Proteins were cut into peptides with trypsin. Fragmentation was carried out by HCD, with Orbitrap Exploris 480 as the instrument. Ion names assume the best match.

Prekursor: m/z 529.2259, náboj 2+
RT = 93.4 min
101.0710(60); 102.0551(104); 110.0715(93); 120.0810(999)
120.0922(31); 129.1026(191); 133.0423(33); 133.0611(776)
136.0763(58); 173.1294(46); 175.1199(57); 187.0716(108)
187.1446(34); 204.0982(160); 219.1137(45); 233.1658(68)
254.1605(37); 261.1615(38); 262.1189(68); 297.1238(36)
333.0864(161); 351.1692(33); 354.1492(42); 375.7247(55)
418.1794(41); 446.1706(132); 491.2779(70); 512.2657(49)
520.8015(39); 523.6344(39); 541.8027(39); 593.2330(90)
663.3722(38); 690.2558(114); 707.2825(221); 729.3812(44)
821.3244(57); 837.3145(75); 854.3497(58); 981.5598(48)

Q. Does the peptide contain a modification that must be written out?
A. Modified: yes (carbamidomethylation on C1).

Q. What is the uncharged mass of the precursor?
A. 1056.437 Da; that is (m/z − 1.00728) times 2.

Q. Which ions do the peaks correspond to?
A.
133.0611 → y1 +N
204.0982 → y2 +A
351.1692 → y3 +F
333.0864 → b3 +C[+57.0215]GD
446.1706 → b4 +L
707.2825 → b6 +FN
854.3497 → b7 +F
187.0716 → y2-NH3
690.2558 → b6-NH3
133.0423 → a1
219.1137 → int FA
233.1658 → int LF-CO
261.1615 → int LF
262.1189 → int FN
120.0810 → imm(F)

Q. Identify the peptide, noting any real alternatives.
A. C[+57.0215]GDLFNFAN
Estimated confidence: almost certain, 99%

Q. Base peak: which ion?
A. Ion: imm(F). m/z: 120.0810. Corresponds to the immonium ion of phenylalanine.

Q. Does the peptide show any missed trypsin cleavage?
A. It has none.

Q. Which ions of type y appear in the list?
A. y1, y2 and y3.